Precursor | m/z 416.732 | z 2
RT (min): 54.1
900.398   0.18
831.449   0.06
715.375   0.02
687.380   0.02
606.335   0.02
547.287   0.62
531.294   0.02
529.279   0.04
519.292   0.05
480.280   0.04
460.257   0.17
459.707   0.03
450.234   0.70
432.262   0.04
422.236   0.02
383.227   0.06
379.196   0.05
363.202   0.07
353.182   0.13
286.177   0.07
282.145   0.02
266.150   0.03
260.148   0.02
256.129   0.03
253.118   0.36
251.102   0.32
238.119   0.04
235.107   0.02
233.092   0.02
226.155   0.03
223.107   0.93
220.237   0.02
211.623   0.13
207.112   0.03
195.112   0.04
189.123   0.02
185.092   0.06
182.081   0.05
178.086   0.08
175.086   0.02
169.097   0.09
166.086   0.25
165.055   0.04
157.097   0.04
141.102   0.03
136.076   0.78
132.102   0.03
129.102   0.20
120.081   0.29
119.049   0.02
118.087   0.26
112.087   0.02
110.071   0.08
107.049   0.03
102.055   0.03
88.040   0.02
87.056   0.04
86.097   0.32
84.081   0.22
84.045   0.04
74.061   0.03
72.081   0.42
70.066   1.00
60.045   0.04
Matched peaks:
60.05,a_1
70.07,Imm-P
72.08,Imm-V
118.09,y_1
141.10,internal PA-CO
157.10,a_2
169.10,internal PA
185.09,b_2
189.12,y_2
195.11,internal PP
238.12,b_3-H2O
256.13,b_3
266.15,internal PAP
286.18,y_3
353.18,b_4
363.20,internal PAPP
383.23,y_4
450.23,b_5
460.26,internal PAPPP
480.28,y_5
519.29,a_6
529.28,b_6-H2O
547.29,b_6
687.38,a_8
715.38,b_8
ID: SPAPPPPAV
Confidence: 0.99
Modified residues: none; Matched intensity: 46%; Bonds covered: 7 of 8; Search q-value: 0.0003; Organism: Homo sapiens; Stretches of unproven order: S1-P2

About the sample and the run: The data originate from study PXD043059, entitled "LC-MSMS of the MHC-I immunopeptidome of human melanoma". The specimen is from Homo sapiens. Recorded for this sample: extract: MHC class I immunoprecipitated peptides. The workflow contained no protease digestion step. MS/MS acquired on orbitrap.